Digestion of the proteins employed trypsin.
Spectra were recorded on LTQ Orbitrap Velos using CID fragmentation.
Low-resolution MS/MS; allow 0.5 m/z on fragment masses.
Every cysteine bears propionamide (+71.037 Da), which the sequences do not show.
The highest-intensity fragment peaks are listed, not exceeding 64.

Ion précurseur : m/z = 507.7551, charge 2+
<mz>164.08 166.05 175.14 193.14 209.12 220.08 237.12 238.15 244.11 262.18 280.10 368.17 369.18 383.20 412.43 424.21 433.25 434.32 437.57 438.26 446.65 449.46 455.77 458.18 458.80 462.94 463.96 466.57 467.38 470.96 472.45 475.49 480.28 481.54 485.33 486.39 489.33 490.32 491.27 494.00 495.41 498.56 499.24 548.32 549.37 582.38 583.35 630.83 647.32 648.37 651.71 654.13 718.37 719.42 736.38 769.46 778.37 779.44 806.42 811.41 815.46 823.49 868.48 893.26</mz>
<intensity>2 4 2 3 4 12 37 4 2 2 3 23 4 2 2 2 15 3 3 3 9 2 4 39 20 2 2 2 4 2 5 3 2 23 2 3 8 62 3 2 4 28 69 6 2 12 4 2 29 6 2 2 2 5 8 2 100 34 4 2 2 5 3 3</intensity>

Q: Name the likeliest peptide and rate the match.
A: VHMVDTQGK - 0.99

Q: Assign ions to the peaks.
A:
778.37	y(7)
499.24	parent-H2O 2+
458.18	y(8) 2+
237.12	b(2)
779.44	y(7) iso1
647.32	y(6)
368.17	b(3)
433.25	y(4)
220.08	b(2)-NH3
582.38	b(5)
648.37	y(6) iso1
548.32	y(5)
583.35	b(5) iso1
369.18	b(3) iso1
467.38	b(4)
209.12	a(2)
434.32	y(4) iso1
868.48	b(8)
811.41	b(7)
549.37	y(5) iso1

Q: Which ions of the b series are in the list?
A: b2, b3, b4, b5, b7 and b8.